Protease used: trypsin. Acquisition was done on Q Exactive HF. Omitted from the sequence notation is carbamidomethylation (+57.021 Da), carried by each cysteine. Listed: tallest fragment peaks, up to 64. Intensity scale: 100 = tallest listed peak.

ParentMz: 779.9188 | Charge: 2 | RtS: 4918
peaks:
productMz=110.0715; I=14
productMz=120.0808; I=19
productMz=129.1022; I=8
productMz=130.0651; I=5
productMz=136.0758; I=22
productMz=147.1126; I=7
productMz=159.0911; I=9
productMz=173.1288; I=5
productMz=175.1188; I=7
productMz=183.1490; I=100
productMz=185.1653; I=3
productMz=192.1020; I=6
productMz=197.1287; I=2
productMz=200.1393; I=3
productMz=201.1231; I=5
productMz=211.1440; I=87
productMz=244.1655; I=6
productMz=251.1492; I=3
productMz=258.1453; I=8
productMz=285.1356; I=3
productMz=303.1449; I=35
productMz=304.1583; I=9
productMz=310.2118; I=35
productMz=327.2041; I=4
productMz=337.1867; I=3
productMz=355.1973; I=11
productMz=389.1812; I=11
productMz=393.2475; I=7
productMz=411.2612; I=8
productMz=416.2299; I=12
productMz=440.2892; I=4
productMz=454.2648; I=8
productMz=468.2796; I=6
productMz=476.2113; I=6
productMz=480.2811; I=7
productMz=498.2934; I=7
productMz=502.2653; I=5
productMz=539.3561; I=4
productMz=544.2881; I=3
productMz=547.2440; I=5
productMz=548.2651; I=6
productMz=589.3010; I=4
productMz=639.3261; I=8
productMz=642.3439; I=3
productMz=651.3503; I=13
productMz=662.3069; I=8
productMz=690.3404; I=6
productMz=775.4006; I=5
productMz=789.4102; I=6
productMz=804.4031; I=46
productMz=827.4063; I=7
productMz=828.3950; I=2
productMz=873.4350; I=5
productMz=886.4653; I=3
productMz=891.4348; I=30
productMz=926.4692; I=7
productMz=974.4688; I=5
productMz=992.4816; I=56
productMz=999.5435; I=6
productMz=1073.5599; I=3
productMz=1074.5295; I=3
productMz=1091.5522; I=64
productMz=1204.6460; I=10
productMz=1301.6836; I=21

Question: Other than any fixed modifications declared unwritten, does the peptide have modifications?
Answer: No, none.

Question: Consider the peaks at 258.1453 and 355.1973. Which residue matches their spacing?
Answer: The observed gap, 97.0520, agrees with the residue mass of proline (P), 97.0528.

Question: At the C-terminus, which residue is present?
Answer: Phenylalanine (F)

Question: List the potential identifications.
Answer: SGIPIVTSPYQIHF
Estimated confidence: confident, 99%

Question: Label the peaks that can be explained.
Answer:
| m/z | ion |
|---|---|
| 110.0715 | imm H |
| 120.0808 | imm F |
| 136.0758 | imm Y |
| 173.1288 | int. VT-CO |
| 183.1490 | int. IP-CO |
| 201.1231 | int. VT |
| 211.1440 | int. IP |
| 251.1492 | int. IH |
| 258.1453 | b3 |
| 285.1356 | y2-H2O |
| 303.1449 | y2 |
| 310.2118 | int. PIV |
| 327.2041 | a4 |
| 337.1867 | b4-H2O |
| 355.1973 | b4 |
| 389.1812 | int. PYQ |
| 411.2612 | int. PIVT |
| 416.2299 | y3 |
| 440.2892 | a5 |
| 468.2796 | b5 |
| 476.2113 | int. SPYQ |
| 498.2934 | int. PIVTS |
| 502.2653 | int. PYQI |
| 544.2881 | y4 |
| 639.3261 | int. PYQIH |
| 642.3439 | y11-H2O^2+ |
| 651.3503 | y11^2+ |
| 804.4031 | y6 |
| 891.4348 | y7 |
| 974.4688 | y8-H2O |
| 992.4816 | y8 |
| 1074.5295 | y9-NH3 |
| 1091.5522 | y9 |
| 1204.6460 | y10 |
| 1301.6836 | y11 |

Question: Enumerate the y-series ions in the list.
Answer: y2, y3, y4, y6, y7, y8, y9, y10 and y11.